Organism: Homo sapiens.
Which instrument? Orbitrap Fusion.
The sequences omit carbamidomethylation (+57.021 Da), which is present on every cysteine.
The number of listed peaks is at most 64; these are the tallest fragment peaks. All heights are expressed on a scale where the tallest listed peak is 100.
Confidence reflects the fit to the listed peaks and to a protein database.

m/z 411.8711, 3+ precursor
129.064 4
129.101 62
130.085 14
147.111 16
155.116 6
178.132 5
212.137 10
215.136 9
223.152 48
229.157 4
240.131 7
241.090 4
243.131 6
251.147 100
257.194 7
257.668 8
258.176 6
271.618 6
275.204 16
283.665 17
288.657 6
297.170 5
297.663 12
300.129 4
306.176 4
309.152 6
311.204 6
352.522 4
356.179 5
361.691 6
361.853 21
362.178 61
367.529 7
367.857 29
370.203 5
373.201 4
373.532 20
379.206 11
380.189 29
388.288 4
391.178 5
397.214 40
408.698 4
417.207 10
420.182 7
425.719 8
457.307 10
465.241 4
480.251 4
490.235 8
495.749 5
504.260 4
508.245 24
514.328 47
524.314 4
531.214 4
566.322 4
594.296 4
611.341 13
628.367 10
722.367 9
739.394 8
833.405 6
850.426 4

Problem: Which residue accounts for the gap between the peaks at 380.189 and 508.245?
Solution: Between the peaks lies a gap of 128.056, matching glutamine (Q), for which the residue mass is 128.059.

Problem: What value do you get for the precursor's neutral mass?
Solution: (m/z − 1.00728) × 3 = 1232.591 Da.

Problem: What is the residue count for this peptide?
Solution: Peptide length = 10 residues.

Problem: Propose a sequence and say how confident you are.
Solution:
#1 HLEQNGS(ph)LKK, 99%

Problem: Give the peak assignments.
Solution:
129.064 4 unassigned
129.101 62 y1-H2O
130.085 14 y1-NH3
147.111 16 y1
155.116 6 unassigned
178.132 5 unassigned
212.137 10 unassigned
215.136 9 int LE-CO
223.152 48 a2
229.157 4 y4-H3PO4++
240.131 7 unassigned
241.090 4 unassigned
243.131 6 int LE
251.147 100 b2
257.194 7 y2-H2O
257.668 8 y5-H3PO4++
258.176 6 y2-NH3
271.618 6 unassigned
275.204 16 y2
283.665 17 unassigned
288.657 6 unassigned
297.170 5 unassigned
297.663 12 unassigned
300.129 4 int QNG
306.176 4 unassigned
309.152 6 unassigned
311.204 6 unassigned
352.522 4 unassigned
356.179 5 unassigned
361.691 6 unassigned
361.853 21 unassigned
362.178 61 b3-H2O
367.529 7 unassigned
367.857 29 unassigned
370.203 5 unassigned
373.201 4 unassigned
373.532 20 unassigned
379.206 11 prec-H3PO4+++
380.189 29 b3
388.288 4 y3
391.178 5 unassigned
397.214 40 unassigned
408.698 4 unassigned
417.207 10 unassigned
420.182 7 unassigned
425.719 8 unassigned
457.307 10 y4-H3PO4
465.241 4 unassigned
480.251 4 a4
490.235 8 b4-H2O
495.749 5 unassigned
504.260 4 unassigned
508.245 24 b4
514.328 47 y5-H3PO4
524.314 4 unassigned
531.214 4 unassigned
566.322 4 unassigned
594.296 4 y5-H2O
611.341 13 unassigned
628.367 10 y6-H3PO4
722.367 9 unassigned
739.394 8 unassigned
833.405 6 unassigned
850.426 4 unassigned

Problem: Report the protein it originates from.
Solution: E3 ubiquitin-protein ligase RNF169 (RNF169, Q8NCN4), residues 630 to 639.

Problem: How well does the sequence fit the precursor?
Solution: We calculate m/z 411.8711, so the error is 0.0 ppm.

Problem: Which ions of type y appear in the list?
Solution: y1, y2 and y3.